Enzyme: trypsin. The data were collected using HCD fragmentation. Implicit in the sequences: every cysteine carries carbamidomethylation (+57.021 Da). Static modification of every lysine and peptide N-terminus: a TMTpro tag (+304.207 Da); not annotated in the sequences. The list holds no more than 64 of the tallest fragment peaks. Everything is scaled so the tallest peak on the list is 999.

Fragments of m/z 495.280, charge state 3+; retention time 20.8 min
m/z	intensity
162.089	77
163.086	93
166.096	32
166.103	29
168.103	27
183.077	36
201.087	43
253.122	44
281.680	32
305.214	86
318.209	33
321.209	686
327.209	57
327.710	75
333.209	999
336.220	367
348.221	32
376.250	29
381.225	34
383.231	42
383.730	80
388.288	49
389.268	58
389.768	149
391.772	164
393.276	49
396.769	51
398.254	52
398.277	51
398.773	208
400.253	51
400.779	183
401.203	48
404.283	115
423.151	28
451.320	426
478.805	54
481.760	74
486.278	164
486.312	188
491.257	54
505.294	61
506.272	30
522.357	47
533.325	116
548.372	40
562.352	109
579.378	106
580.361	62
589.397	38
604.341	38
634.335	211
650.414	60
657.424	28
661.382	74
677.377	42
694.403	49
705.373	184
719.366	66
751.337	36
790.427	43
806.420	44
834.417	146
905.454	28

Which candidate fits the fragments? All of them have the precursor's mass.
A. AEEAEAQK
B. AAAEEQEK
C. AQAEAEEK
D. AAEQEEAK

Result: A, AEEAEAQK. The b and y ion matches total 9 for A, 3 for B, 3 for C and 3 for D.

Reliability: 99%
Fragment assignments: y(2)-NH3++ 281.680, intact tag 305.214, b(1) 376.250, y(4)-H2O++ 381.225, y(1) 451.320, y(6)-NH3++ 481.760, b(2) 505.294, y(2)-NH3 562.352, y(2) 579.378, b(3) 634.335, y(3) 650.414, a(4) 677.377, b(4) 705.373, a(5) 806.420, b(5) 834.417, b(6) 905.454